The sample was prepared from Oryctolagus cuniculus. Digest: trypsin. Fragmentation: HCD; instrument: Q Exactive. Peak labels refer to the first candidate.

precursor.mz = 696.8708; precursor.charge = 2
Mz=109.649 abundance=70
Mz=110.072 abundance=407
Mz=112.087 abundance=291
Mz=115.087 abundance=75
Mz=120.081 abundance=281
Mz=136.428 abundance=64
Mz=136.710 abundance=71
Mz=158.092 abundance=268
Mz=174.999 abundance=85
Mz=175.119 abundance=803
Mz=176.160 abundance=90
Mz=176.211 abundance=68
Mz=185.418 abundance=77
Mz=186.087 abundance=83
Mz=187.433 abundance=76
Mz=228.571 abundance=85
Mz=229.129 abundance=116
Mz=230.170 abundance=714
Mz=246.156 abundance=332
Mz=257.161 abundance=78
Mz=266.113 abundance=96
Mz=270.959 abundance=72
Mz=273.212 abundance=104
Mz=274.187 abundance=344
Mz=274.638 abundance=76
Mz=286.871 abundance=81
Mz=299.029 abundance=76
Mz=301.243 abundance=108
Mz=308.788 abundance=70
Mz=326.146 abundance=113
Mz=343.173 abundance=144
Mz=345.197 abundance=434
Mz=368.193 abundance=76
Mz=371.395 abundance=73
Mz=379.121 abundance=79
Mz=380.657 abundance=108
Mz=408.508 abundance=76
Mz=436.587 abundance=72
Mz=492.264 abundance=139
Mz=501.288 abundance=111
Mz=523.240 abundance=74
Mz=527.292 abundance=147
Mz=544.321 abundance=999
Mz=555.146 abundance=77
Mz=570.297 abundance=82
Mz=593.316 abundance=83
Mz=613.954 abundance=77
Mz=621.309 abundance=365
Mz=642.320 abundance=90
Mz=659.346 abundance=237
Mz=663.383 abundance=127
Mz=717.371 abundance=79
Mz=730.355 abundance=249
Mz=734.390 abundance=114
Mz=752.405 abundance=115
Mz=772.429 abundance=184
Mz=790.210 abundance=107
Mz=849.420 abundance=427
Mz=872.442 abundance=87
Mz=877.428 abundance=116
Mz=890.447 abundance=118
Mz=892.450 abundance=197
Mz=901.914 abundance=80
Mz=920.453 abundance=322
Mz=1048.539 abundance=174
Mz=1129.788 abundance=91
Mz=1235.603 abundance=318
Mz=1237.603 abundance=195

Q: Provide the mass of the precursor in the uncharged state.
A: Evaluating 2 × (m/z − 1.00728) gives 1391.727 Da.

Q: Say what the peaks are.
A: 175.119 [y1 +R], 246.156 [y2 +A], 544.321 [y5 +ALN], 659.346 [y6 +N[+0.9840]], 772.429 [y7 +L], 1048.539 [y9 +FE], 345.197 [b1 +[+229.1629]-D], 492.264 [b2 +F], 621.309 [b3 +E], 734.390 [b4 +L], 849.420 [b5 +N[+0.9840]], 920.453 [b6 +A], 158.092 [y1-17], 229.129 [y2-17], 343.173 [y3-17], 527.292 [y5-17], 642.320 [y6-17], 593.316 [a3], 186.087 [internal-NA], 112.087 [imm R-17], 120.081 [imm F], 230.170 [whole tag]

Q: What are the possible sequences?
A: [+229.1629]-DFELN[+0.9840]ALNAR
Assignment confidence: 0.99
Next best: none

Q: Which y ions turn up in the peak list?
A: y1, y2, y5, y6, y7 and y9.